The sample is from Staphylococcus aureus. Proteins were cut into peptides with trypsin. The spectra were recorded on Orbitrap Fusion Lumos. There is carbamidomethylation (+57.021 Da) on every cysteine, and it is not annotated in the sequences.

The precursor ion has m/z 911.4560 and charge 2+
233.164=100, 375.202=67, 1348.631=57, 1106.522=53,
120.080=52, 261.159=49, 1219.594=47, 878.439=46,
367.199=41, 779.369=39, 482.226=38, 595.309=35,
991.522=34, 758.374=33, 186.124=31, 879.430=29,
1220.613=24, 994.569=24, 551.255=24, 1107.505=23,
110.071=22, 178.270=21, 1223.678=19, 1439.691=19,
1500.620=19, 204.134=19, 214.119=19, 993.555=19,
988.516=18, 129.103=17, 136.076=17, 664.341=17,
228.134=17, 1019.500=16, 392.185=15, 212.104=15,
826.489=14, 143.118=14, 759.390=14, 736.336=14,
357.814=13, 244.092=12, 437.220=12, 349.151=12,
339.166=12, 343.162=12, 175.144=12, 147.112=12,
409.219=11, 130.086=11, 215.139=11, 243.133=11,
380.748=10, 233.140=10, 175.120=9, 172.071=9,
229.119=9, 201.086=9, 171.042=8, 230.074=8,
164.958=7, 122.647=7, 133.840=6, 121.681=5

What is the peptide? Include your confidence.
1) FINVELSNFYLDYGK | firm, 99%

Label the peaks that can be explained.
{"immonium F": 120.080, "y1-H2O": 129.103, "y1-NH3": 130.086, "immonium Y": 136.076, "y1": 147.112, "y2-H2O": 186.124, "y2": 204.134, "internal NV": 214.119, "internal EL-CO": 215.139, "internal IN": 228.134, "internal VE": 229.119, "a2": 233.164, "internal EL": 243.133, "b2": 261.159, "internal NVE": 343.162, "internal SNF": 349.151, "y3": 367.199, "b3": 375.202, "y4": 482.226, "y5": 595.309, "y6": 758.374, "y8": 1019.500, "y9": 1106.522, "y10": 1219.594, "y11": 1348.631}

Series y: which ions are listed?
y1, y2, y3, y4, y5, y6, y8, y9, y10 and y11.

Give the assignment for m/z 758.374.
The signal at m/z 758.374 corresponds to y6, namely the last 6 residues (YLDYGK), charge 1+.

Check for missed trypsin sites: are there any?
No.